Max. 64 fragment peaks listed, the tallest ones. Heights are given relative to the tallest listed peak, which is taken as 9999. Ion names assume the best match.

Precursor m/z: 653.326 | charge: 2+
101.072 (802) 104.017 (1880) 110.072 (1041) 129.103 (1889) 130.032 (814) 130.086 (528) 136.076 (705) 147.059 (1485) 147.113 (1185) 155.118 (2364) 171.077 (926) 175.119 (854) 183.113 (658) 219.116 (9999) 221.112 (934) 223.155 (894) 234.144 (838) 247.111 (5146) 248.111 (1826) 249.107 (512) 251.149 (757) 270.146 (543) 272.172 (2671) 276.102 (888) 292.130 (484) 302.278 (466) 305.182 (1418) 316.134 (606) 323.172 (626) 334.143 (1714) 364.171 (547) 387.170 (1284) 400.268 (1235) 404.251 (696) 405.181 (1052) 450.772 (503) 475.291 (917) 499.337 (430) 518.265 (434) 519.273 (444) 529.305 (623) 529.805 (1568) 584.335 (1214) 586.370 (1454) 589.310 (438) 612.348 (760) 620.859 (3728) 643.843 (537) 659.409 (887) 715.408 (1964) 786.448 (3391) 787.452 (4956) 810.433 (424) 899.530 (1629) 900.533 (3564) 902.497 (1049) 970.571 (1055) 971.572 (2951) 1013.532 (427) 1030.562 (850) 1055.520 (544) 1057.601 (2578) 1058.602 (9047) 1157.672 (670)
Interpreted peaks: 101.07 [immonium Q]; 129.10 [y1-H2O]; 130.09 [y1-NH3]; 147.06 [a1]; 147.11 [y1]; 234.14 [y2]; 248.11 [a2]; 276.10 [b2]; 305.18 [y3]; 404.25 [y4]; 475.29 [y5]; 659.41 [y7]; 902.50 [y9]; 1013.53 [y10-NH3]; 1030.56 [y10]
Likeliest peptide: C[Propionamide]TQNEALAVASK
Est. probability: 40%
Next best: something else (prob. 60%)

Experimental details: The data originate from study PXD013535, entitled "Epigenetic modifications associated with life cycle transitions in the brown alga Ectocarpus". Material from Ectocarpus siliculosus was analysed. Sample details: strain: Ec32; material: histones from isolated nuclei; extract: acid-extracted histones, SDS-PAGE gel band, protease digest. The proteins underwent trypsin digestion. Fragmentation: HCD; instrument: Q Exactive HF-X.